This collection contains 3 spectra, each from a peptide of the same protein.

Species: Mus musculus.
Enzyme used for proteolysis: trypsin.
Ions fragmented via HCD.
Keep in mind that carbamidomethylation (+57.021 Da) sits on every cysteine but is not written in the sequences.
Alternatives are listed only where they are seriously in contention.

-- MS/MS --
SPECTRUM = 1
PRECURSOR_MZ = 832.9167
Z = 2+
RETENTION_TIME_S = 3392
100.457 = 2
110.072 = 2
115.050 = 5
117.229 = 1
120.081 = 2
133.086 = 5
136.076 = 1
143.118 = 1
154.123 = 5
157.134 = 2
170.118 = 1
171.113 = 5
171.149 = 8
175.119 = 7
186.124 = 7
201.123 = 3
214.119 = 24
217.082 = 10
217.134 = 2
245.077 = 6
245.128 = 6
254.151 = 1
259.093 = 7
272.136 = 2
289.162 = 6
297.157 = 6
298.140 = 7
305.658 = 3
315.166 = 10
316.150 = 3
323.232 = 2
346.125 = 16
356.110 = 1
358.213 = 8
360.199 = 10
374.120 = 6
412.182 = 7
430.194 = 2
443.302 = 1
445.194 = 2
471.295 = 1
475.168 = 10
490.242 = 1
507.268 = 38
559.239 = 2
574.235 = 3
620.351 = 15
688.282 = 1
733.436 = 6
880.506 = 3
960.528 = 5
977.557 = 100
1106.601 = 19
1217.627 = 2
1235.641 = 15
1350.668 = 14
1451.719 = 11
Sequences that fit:
#1 (carb)-AVTDEEPFLIFANR: high, 85%
Fragment ions: 115.050 is b1+, 120.081 is immonium F, 175.119 is y1+, 186.124 is a2+, 201.123 is internal-VT, 214.119 is b2+, 217.082 is internal-TD, 217.134 is internal-PF-CO, 245.077 is internal-DE, 245.128 is internal-PF, 259.093 is internal-EE, 272.136 is y2-NH3+, 289.162 is y2+, 297.157 is b3-H2O+, 298.140 is internal-VTD-H2O, 315.166 is b3+, 316.150 is internal-VTD, 346.125 is internal-TDE, 356.110 is internal-DEE-H2O, 358.213 is internal-PFL, 360.199 is y3+, 374.120 is internal-DEE, 412.182 is b4-H2O+, 430.194 is b4+, 445.194 is internal-VTDE, 471.295 is internal-PFLI, 475.168 is internal-TDEE, 490.242 is y4-NH3+, 507.268 is y4+, 559.239 is b5+, 620.351 is y5+, 688.282 is b6+, 733.436 is y6+, 880.506 is y7+, 960.528 is y8-NH3+, 977.557 is y8+, 1106.601 is y9+, 1217.627 is y10-H2O+, 1235.641 is y10+, 1350.668 is y11+, 1451.719 is y12+

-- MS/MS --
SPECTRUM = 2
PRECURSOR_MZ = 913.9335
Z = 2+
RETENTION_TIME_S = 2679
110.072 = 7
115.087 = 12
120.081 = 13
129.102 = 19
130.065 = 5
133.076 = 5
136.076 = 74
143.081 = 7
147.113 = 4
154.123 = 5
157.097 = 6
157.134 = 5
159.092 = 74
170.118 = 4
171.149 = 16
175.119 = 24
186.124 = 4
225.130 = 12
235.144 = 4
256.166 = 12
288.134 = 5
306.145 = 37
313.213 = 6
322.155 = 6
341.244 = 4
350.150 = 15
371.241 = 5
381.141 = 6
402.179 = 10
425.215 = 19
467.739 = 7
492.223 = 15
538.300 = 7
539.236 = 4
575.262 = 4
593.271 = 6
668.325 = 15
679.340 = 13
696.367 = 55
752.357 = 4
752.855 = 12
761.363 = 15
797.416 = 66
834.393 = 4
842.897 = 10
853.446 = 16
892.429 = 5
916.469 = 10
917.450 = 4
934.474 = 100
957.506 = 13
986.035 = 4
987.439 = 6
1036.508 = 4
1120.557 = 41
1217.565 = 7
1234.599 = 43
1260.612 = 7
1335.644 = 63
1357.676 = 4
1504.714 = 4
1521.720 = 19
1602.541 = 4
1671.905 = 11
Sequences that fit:
#1 (carb)-VYWTNWHTGTISYR: high, 85%
Fragment ions: 110.072 is immonium H, 115.087 is a1+, 136.076 is immonium Y, 143.081 is b1+, 159.092 is immonium W, 175.119 is y1+, 288.134 is b2-H2O+, 306.145 is b2+, 322.155 is internal-YW-CO, 350.150 is internal-YW, 402.179 is internal-WTN, 425.215 is y3+, 467.739 is y8++, 492.223 is b3+, 538.300 is y4+, 539.236 is internal-TNWH, 575.262 is b4-H2O+, 593.271 is b4+, 668.325 is y11++, 679.340 is y6-NH3+, 696.367 is y6+, 752.357 is y12-H2O++, 752.855 is y12-NH3++, 761.363 is y12++, 797.416 is y7+, 842.897 is y13++, 916.469 is y8-H2O+, 917.450 is y8-NH3+, 934.474 is y8+, 1120.557 is y9+, 1217.565 is y10-NH3+, 1234.599 is y10+, 1335.644 is y11+, 1521.720 is y12+

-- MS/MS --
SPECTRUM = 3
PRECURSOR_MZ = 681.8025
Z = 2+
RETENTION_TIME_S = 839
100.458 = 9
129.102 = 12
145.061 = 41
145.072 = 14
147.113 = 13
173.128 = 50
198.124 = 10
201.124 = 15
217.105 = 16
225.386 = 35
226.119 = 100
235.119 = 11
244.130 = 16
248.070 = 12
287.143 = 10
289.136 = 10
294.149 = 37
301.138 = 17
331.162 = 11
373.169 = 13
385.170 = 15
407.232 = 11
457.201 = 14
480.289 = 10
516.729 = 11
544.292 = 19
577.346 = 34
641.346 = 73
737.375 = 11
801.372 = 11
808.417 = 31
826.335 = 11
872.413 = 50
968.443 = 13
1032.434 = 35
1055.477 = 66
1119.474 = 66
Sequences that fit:
#1 (carb)-TVSCACPHLM(ox)K: high, 90%
Fragment ions: 129.102 is y1-H2O+, 145.061 is b1+, 147.113 is y1+, 226.119 is b2-H2O+, 235.119 is internal-PH, 244.130 is b2+, 248.070 is internal-SC, 294.149 is y2+, 331.162 is b3+, 407.232 is y3+, 516.729 is y8++, 544.292 is y4+, 577.346 is y5-CH4SO+, 641.346 is y5+, 737.375 is y6-CH4SO+, 801.372 is y6+, 808.417 is y7-CH4SO+, 872.413 is y7+, 968.443 is y8-CH4SO+, 1032.434 is y8+, 1055.477 is y9-CH4SO+, 1119.474 is y9+

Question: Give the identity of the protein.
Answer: Prolow-density lipoprotein receptor-related protein 1 (Lrp1, Q91ZX7).